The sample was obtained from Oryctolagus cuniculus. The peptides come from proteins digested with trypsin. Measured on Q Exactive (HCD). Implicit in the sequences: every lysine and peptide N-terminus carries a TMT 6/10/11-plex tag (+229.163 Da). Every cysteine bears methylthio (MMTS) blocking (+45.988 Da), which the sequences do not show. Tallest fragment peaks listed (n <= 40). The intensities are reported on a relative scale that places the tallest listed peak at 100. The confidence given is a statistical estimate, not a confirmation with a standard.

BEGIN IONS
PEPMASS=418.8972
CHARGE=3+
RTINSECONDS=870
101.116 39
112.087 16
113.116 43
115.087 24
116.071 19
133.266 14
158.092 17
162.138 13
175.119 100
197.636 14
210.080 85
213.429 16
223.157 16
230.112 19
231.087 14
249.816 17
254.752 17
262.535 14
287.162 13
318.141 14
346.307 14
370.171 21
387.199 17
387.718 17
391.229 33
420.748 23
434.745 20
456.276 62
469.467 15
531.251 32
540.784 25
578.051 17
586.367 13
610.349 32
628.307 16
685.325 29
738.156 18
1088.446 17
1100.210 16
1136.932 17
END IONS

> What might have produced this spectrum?
RSPGPGSPDR 99%

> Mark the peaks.
175.119 y1; 456.276 b2-NH3; 391.229 b6²⁺; 610.349 b4-NH3; 531.251 y5; 685.325 y7; 540.784 b9²⁺; 370.171 y3-NH3; 434.745 b7²⁺; 158.092 y1-NH3; 387.199 y3; 112.087 imm R-NH3; 628.307 y6

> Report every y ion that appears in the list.
y1, y3, y5, y6 and y7.

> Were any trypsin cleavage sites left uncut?
The enzyme failed to cut after R1, giving a count of 1.